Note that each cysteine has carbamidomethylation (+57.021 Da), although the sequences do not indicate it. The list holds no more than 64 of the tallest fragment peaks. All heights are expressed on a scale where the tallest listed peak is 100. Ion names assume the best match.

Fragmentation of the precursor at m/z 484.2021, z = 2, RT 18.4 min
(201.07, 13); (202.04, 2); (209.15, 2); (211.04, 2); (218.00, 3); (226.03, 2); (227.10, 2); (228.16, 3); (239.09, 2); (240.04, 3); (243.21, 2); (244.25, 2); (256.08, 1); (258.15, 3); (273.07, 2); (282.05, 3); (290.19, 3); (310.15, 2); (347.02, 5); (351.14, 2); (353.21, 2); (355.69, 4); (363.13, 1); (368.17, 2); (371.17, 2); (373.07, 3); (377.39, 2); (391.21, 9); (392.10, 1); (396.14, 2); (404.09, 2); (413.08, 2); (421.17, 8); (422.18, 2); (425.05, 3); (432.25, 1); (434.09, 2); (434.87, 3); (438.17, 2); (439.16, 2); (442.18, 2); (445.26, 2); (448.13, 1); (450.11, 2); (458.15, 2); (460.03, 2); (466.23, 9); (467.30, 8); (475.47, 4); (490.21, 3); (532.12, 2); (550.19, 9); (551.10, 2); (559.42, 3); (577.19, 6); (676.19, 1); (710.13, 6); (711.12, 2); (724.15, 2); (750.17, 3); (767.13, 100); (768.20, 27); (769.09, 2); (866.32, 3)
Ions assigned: 201.07 is b2+, 240.04 is b3-H2O+, 258.15 is b3+, 290.19 is y2+, 355.69 is y5++, 404.09 is y3-NH3+, 421.17 is y3+, 422.18 is y3+ M+1, 550.19 is y4+, 551.10 is y4+ M+1, 750.17 is y6-NH3+, 767.13 is y6+, 768.20 is y6+ M+1, 866.32 is y7+
Candidate: TVGCEMDR 0.99
Matched intensity: 57%
Bond coverage: 6 of 7
Protein match: 3-dehydroquinate synthase (aroB, P31102)
Neutral mass: 966.390 Da
Order not shown by the fragments: D7-R8

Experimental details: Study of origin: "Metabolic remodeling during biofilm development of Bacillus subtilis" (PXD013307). The sample originates from Bacillus subtilis subsp. subtilis NCIB 3610 = ATCC 6051 = DSM 10. Protease for the digest: trypsin. Fragmentation was carried out by HCD. The fragment scans are low resolution (about ±0.5 m/z).